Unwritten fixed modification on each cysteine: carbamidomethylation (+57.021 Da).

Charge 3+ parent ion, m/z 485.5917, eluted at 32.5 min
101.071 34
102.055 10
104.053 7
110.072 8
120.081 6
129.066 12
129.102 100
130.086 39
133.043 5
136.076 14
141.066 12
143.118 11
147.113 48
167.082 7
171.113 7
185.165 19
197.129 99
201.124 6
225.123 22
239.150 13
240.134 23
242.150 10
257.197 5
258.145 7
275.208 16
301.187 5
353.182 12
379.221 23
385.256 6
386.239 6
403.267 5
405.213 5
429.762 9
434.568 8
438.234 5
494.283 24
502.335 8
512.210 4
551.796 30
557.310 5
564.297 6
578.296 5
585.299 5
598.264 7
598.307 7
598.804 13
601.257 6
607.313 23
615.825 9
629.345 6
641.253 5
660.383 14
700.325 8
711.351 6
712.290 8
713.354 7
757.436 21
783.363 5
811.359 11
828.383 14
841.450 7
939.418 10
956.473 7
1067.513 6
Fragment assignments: y1 147.113, y2 275.208, y3 403.267, y4 502.335, y7^2 429.762, y8^2 494.283, y9^2 551.796, y10^2 615.825, b2 225.123, b3 353.182, y1-H2O 129.102, y1-NH3 130.086, y2-H2O 257.197, y3-H2O 385.256, y3-NH3 386.239, y10-NH3^2 607.313, a2 197.129, immonium Q 101.071, immonium E 102.055
Top hit: [-17.0265]-QLQDEREAVQKK, almost certain, 99%
Modifications: cyclisation to pyroglutamate on the N-terminus; Calculated mass: 1453.7525 Da; Bond coverage: 8 of 11; Order not shown by the fragments: Q1-L2, R6-A8

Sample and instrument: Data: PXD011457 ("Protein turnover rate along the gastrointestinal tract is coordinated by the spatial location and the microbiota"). The sample was prepared from Mus musculus. Experimental condition: fraction: SAX fraction pH 11. The proteins were cleaved with trypsin. MS2 fragmentation method: HCD.